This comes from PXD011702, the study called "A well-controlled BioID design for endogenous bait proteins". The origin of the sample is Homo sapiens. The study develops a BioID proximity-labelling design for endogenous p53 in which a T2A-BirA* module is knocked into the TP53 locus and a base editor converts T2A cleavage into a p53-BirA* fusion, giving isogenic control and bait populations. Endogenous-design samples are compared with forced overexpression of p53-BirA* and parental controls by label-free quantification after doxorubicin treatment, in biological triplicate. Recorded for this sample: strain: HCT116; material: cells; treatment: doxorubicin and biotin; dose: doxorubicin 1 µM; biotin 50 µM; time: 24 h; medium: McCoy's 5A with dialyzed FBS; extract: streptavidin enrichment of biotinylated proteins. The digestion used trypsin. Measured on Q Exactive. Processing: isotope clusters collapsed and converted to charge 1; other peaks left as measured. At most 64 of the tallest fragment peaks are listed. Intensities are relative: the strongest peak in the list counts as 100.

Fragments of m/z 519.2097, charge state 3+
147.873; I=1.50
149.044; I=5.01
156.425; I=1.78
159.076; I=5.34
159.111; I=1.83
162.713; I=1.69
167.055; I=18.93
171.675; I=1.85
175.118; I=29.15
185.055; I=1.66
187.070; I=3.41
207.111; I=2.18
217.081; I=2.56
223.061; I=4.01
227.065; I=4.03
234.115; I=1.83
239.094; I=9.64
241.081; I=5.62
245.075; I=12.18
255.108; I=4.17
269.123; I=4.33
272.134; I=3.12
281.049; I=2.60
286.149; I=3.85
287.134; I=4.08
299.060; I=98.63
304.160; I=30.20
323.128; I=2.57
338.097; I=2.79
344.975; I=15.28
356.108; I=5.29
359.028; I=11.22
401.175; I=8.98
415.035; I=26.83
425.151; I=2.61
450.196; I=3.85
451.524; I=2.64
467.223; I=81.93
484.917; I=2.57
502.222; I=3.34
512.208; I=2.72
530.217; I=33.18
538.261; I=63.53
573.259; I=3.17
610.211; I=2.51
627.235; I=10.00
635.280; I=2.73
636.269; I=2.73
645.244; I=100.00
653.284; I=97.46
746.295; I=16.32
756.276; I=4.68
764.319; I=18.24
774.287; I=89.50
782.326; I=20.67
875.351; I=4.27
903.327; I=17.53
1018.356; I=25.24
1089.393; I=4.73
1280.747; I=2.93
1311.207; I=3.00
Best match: DREEDEEDAYER [99%]
Chemical formula: C61H90N18O30
Calculated monoisotopic mass: 1554.6070 Da
Mass error: +0.2 ppm
Share of listed intensity explained: 74%
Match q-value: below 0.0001
Species: Homo sapiens
Marked peaks: 175.118 (y1+), 304.160 (y2+), 467.223 (y3+), 234.115 (y3++), 538.261 (y4+), 653.284 (y5+), 782.326 (y6+), 272.134 (b2+), 401.175 (b3+), 530.217 (b4+), 645.244 (b5+), 323.128 (b5++), 774.287 (b6+), 903.327 (b7+), 1018.356 (b8+), 1089.393 (b9+), 286.149 (y2-H2O+), 287.134 (y2-NH3+), 450.196 (y3-NH3+), 635.280 (y5-H2O+), 764.319 (y6-H2O+), 255.108 (b2-NH3+), 512.208 (b4-H2O+), 627.235 (b5-H2O+), 756.276 (b6-H2O+), 502.222 (a4+), 746.295 (a6+), 159.076 (internal DA-CO), 187.070 (internal DA), 217.081 (internal ED-CO), 227.065 (internal ED-H2O), 245.075 (internal ED)